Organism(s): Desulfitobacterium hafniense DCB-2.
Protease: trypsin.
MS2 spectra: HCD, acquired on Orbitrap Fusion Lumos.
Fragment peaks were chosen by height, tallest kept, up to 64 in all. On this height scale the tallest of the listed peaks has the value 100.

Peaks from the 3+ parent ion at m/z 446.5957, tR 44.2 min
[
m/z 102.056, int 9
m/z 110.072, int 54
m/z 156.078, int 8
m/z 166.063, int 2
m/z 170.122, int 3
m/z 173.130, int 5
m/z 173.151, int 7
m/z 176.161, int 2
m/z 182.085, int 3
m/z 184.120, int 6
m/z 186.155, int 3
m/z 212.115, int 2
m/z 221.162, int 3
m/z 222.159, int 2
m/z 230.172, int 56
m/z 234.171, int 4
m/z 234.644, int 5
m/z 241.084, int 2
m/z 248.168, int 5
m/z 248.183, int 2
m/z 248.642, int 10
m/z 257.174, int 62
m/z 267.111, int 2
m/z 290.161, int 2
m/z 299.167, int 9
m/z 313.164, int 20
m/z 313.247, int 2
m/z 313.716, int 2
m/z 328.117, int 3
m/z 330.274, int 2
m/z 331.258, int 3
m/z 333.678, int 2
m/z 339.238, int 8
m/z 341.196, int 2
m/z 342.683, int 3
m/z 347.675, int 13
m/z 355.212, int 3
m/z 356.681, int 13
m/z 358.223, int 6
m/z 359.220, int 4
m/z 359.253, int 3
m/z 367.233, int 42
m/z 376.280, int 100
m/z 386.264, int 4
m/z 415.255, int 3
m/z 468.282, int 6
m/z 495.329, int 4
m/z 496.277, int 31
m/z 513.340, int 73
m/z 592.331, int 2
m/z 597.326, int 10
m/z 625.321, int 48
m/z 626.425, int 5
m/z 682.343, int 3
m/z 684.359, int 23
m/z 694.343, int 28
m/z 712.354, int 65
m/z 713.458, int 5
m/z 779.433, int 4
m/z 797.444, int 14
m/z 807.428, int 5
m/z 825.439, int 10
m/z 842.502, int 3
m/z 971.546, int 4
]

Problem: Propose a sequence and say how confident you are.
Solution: (+229.16)-HEESIHK(+229.16) 0.99

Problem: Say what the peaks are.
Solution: 102.056: imm E, 110.072: imm H, 184.120: b1++, 230.172: intact tag, 248.642: b2++, 257.174: y2++, 313.164: b3++, 313.716: y3++, 339.238: a1, 347.675: b4-H2O++, 356.681: b4++, 359.253: y1-NH3, 367.233: b1, 376.280: y1, 468.282: a2, 495.329: y2-H2O, 496.277: b2, 513.340: y2, 597.326: a3, 625.321: b3, 626.425: y3, 684.359: a4, 694.343: b4-H2O, 712.354: b4, 713.458: y4, 797.444: a5, 807.428: b5-H2O, 825.439: b5, 842.502: y5, 971.546: y6

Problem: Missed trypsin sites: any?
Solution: Missed sites: 0.

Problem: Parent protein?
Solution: FAD dependent oxidoreductase (Dhaf_3145, B8G1B5), residues 550 to 556.

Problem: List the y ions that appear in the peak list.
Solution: y1, y2, y3, y4, y5 and y6.

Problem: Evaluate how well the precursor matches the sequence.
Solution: That is an error of +11.0 ppm, since the calculated m/z is 446.5908.